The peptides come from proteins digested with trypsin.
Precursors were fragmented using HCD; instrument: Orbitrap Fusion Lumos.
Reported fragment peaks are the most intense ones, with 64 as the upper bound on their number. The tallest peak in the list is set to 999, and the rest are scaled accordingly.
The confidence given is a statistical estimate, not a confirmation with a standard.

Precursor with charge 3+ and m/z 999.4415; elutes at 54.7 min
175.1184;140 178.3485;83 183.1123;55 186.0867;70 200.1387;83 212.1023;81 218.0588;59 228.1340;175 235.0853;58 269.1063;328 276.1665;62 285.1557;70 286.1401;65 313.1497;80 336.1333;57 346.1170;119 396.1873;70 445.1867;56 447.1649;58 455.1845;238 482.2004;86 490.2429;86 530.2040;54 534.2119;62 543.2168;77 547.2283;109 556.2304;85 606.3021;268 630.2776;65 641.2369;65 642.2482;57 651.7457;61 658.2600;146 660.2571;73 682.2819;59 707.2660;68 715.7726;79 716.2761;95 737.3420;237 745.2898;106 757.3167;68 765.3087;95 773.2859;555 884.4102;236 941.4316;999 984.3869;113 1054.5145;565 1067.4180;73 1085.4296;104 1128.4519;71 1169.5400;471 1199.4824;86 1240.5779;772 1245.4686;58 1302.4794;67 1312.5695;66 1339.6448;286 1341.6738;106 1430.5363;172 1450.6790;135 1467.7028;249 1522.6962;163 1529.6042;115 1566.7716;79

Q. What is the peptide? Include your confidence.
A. MHWTGC(cam)PNTC(cam)GQVQVADIGFMGC(cam)LTR
Confidence in the match: 99%

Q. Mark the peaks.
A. 175.1184: y1+ | 186.0867: internal-GQ | 200.1387: internal-QV-CO | 212.1023: internal-PN | 218.0588: internal-GC(cam) | 228.1340: internal-QV | 269.1063: b2+ | 276.1665: y2+ | 285.1557: internal-GQV | 286.1401: internal-VAD | 313.1497: internal-PNT | 346.1170: internal-C(cam)GQ | 445.1867: internal-C(cam)GQV | 447.1649: internal-TC(cam)GQ | 455.1845: b3+ | 530.2040: internal-PNTC(cam)G | 534.2119: b9-H2O++ | 543.2168: b9++ | 556.2304: b4+ | 606.3021: y5+ | 651.7457: b11++ | 658.2600: internal-PNTC(cam)GQ | 707.2660: b12-NH3++ | 715.7726: b12++ | 716.2761: b12++ M+1 | 737.3420: y6+ | 745.2898: a6+ | 765.3087: b13++ | 773.2859: b6+ | 884.4102: y7+ | 941.4316: y8+ | 984.3869: b8+ | 1054.5145: y9+ | 1067.4180: b9-H2O+ | 1085.4296: b9+ | 1169.5400: y10+ | 1240.5779: y11+ | 1245.4686: b10+ | 1302.4794: b11+ | 1339.6448: y12+ | 1430.5363: b12+ | 1450.6790: y13-NH3+ | 1467.7028: y13+ | 1529.6042: b13+ | 1566.7716: y14+
Probably mixed in: TDHQPIKEGALGNIPIIAFC(cam)DTDSPMR/3 at m/z 999.49, with 482.2004: b4+ | 490.2429: y4+ | 1199.4824: y10+ | 1312.5695: y11+ | 1522.6962: y13+